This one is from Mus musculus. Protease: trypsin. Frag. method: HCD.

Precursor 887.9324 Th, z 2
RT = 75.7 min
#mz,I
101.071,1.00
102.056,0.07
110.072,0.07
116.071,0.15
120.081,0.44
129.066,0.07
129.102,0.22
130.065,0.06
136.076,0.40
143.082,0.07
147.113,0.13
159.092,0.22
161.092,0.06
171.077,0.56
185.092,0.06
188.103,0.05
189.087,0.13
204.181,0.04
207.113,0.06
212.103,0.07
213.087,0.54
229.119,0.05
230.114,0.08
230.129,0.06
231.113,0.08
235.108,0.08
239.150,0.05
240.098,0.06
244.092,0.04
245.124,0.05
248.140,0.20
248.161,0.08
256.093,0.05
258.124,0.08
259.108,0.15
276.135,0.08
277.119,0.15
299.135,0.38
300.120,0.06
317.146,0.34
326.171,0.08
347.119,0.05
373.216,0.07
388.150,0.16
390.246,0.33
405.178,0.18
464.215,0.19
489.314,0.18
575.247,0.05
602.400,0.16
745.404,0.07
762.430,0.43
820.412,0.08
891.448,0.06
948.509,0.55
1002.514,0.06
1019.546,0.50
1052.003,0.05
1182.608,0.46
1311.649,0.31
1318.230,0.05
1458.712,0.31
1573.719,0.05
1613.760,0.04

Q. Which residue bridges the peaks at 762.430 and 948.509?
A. The spacing comes out at 186.079. That corresponds to tryptophan (W), residue mass 186.079.

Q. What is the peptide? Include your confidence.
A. STQFEYAWC[+57.0215]LVRSK
Confidence: secure

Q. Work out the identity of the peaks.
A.
mz,ion
147.113,y1
390.246,y3
489.314,y4
602.400,y5
762.430,y6
948.509,y7
1019.546,y8
1182.608,y9
1311.649,y10
1458.712,y11
189.087,b2
317.146,b3
464.215,b4
129.102,y1-H2O
373.216,y3-NH3
745.404,y6-NH3
1002.514,y8-NH3
171.077,b2-H2O
299.135,b3-H2O
300.120,b3-NH3
575.247,b5-H2O
161.092,a2
207.113,internal YA-CO
212.103,internal TQ-H2O
230.114,internal TQ
230.129,internal AW-CO
235.108,internal YA
248.140,internal QF-CO
258.124,internal AW
259.108,internal FE-H2O
276.135,internal QF
277.119,internal FE
347.119,internal WC[+57.0215]
405.178,internal QFE
101.071,immonium Q
102.056,immonium E
120.081,immonium F
136.076,immonium Y
159.092,immonium W

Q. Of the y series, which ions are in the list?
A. y1, y3, y4, y5, y6, y7, y8, y9, y10 and y11.

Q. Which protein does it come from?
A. Mitochondrial fission 1 protein (Fis1, Q9CQ92), residues 33 to 46.